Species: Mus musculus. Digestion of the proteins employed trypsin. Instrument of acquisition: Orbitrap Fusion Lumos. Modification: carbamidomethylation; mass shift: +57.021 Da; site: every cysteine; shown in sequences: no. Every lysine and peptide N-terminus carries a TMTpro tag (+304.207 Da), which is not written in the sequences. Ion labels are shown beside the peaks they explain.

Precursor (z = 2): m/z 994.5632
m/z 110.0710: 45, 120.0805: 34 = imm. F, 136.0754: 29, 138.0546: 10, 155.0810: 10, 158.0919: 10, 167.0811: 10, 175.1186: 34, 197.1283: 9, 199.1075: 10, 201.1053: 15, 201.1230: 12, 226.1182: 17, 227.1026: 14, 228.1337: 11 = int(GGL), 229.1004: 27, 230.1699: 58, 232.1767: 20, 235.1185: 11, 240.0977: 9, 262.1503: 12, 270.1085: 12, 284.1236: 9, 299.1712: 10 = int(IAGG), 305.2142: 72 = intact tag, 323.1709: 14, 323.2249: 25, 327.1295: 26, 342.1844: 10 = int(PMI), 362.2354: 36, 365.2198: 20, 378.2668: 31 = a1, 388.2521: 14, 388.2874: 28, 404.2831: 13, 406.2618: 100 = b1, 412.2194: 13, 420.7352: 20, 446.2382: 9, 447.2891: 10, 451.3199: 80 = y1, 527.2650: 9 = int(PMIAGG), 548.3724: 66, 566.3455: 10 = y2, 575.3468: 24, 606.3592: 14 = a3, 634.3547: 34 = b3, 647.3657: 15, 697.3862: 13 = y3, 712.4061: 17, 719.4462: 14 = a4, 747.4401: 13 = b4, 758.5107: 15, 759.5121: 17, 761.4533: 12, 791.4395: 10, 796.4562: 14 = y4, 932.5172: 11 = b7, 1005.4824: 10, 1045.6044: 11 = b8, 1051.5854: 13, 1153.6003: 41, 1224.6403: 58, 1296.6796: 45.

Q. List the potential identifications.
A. TPMIAGGLFVMDK
How sure: confident, 99%
Other possibilities: none
Further peaks fit a co-eluting peptide: AAQHQANQAAVAAQAAAAAATVMAFPPGALHPLPK, 4+, precursor 993.30. Ions: b2 at 447.2891; y2 at 548.3724; b3 at 575.3468; b4 at 712.4061; y4 at 758.5107; b8 at 1153.6003; b9 at 1224.6403